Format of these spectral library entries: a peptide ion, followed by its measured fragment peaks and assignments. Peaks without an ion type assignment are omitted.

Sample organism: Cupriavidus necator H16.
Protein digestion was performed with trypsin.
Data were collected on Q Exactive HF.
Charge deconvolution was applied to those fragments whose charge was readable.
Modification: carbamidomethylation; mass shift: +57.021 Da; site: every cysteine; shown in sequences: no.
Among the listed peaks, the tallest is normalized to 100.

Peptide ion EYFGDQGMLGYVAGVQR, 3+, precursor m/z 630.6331
-----
mass:101.07 | abundance:7.4 | annotation:immonium Q
mass:102.06 | abundance:3.0 | annotation:a1
mass:104.05 | abundance:15.0 | annotation:immonium M
mass:112.09 | abundance:3.2 | annotation:immonium R-NH3
mass:120.08 | abundance:62.8 | annotation:immonium F
mass:129.10 | abundance:16.6 | annotation:int GV-CO
mass:136.08 | abundance:100.0 | annotation:immonium Y
mass:143.12 | abundance:4.3 | annotation:int LG-CO
mass:157.10 | abundance:3.5 | annotation:int GV
mass:158.09 | abundance:2.9 | annotation:y1-NH3
mass:171.11 | abundance:5.9 | annotation:int LG
mass:175.12 | abundance:27.1 | annotation:y1
mass:186.09 | abundance:3.5 | annotation:int QG
mass:193.10 | abundance:8.3 | annotation:int GY-CO
mass:221.09 | abundance:3.6 | annotation:int GY
mass:228.13 | abundance:3.1 | annotation:int VQ
mass:265.12 | abundance:13.0 | annotation:a2
mass:286.15 | abundance:7.0 | annotation:y2-NH3
mass:293.12 | abundance:8.0 | annotation:b2
mass:301.12 | abundance:3.9 | annotation:int GDQ
mass:303.18 | abundance:4.7 | annotation:y2
mass:320.12 | abundance:3.6 | annotation:int FGD
mass:402.25 | abundance:3.0 | annotation:y3
mass:442.25 | abundance:2.9 | annotation:y4-NH3
mass:459.27 | abundance:28.1 | annotation:y4
mass:530.31 | abundance:44.5 | annotation:y5
mass:779.30 | abundance:6.9 | annotation:b7-H2O
mass:797.31 | abundance:4.0 | annotation:b7
mass:849.46 | abundance:25.2 | annotation:y8
mass:962.55 | abundance:3.1 | annotation:y9
mass:1098.46 | abundance:2.8 | annotation:b10
-----
Confidence in the match: confident

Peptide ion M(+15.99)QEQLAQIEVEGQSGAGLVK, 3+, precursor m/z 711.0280
-----
mass:101.07 | abundance:63.8 | annotation:immonium Q
mass:102.06 | abundance:55.6 | annotation:immonium E
mass:129.07 | abundance:20.0 | annotation:int GA
mass:129.10 | abundance:22.7 | annotation:y1-H2O
mass:130.09 | abundance:22.0 | annotation:y1-NH3
mass:147.11 | abundance:53.9 | annotation:y1
mass:169.06 | abundance:11.4 | annotation:int EG-H2O
mass:186.09 | abundance:18.6 | annotation:int GQ
mass:187.07 | abundance:8.4 | annotation:int EG
mass:200.10 | abundance:31.4 | annotation:int AQ
mass:201.12 | abundance:36.7 | annotation:int EV-CO
mass:211.11 | abundance:13.7 | annotation:int EV-H2O
mass:214.16 | abundance:12.1 | annotation:int QL-CO
mass:215.14 | abundance:16.3 | annotation:int IE-CO
mass:225.12 | abundance:9.0 | annotation:int IE-H2O
mass:229.12 | abundance:30.3 | annotation:int EV
mass:242.15 | abundance:15.6 | annotation:int QL
mass:243.13 | abundance:46.3 | annotation:int IE
mass:246.18 | abundance:34.5 | annotation:y2
mass:259.07 | abundance:10.7 | annotation:b2-NH3
mass:276.10 | abundance:28.7 | annotation:b2
mass:299.17 | abundance:18.2 | annotation:int GAGL
mass:313.19 | abundance:11.0 | annotation:int QLA
mass:342.20 | abundance:9.2 | annotation:int IEV
mass:353.18 | abundance:8.1 | annotation:int EQL-H2O
mass:359.27 | abundance:7.5 | annotation:y3
mass:371.19 | abundance:12.5 | annotation:int EQL
mass:400.22 | abundance:12.0 | annotation:y9-NH3++
mass:405.14 | abundance:25.3 | annotation:b3
mass:416.29 | abundance:25.2 | annotation:y4
mass:487.33 | abundance:8.2 | annotation:y5
mass:533.20 | abundance:48.2 | annotation:b4
mass:544.35 | abundance:29.3 | annotation:y6
mass:631.38 | abundance:52.1 | annotation:y7
mass:646.29 | abundance:72.6 | annotation:b5
mass:717.33 | abundance:48.9 | annotation:b6
mass:759.44 | abundance:8.1 | annotation:y8
mass:781.39 | abundance:13.3 | annotation:b7-CH4SO
mass:816.46 | abundance:100.0 | annotation:y9
mass:828.36 | abundance:15.7 | annotation:b7-NH3
mass:845.38 | abundance:82.0 | annotation:b7
mass:927.49 | abundance:10.3 | annotation:y10-H2O
mass:945.50 | abundance:75.0 | annotation:y10
mass:958.47 | abundance:17.8 | annotation:b8
mass:1044.57 | abundance:43.4 | annotation:y11
mass:1087.52 | abundance:8.1 | annotation:b9
mass:1155.60 | abundance:9.8 | annotation:y12-H2O
mass:1173.60 | abundance:28.3 | annotation:y12
-----
Confidence in the match: confident

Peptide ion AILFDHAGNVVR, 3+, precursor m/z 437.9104
-----
mass:110.07 | abundance:49.4 | annotation:immonium H
mass:112.09 | abundance:3.0 | annotation:immonium R-NH3
mass:120.08 | abundance:32.5 | annotation:immonium F
mass:157.13 | abundance:100.0 | annotation:a2
mass:158.09 | abundance:3.1 | annotation:y1-NH3
mass:175.12 | abundance:20.8 | annotation:y1
mass:185.13 | abundance:17.7 | annotation:b2
mass:199.18 | abundance:4.5 | annotation:int IL-CO
mass:209.10 | abundance:4.4 | annotation:int HA
mass:225.10 | abundance:7.2 | annotation:int DH-CO
mass:227.18 | abundance:2.2 | annotation:int IL
mass:233.17 | abundance:13.2 | annotation:int LF-CO
mass:253.09 | abundance:10.6 | annotation:int DH
mass:257.16 | abundance:2.4 | annotation:y2-NH3
mass:261.16 | abundance:3.8 | annotation:int LF
mass:274.19 | abundance:1.8 | annotation:y2
mass:324.13 | abundance:2.2 | annotation:int DHA
mass:400.16 | abundance:4.1 | annotation:int FDH
mass:507.76 | abundance:2.8 | annotation:y9++
mass:513.24 | abundance:1.9 | annotation:int LFDH
mass:544.32 | abundance:23.8 | annotation:y5
mass:615.36 | abundance:30.6 | annotation:y6
mass:752.41 | abundance:13.7 | annotation:y7
-----
Confidence in the match: confident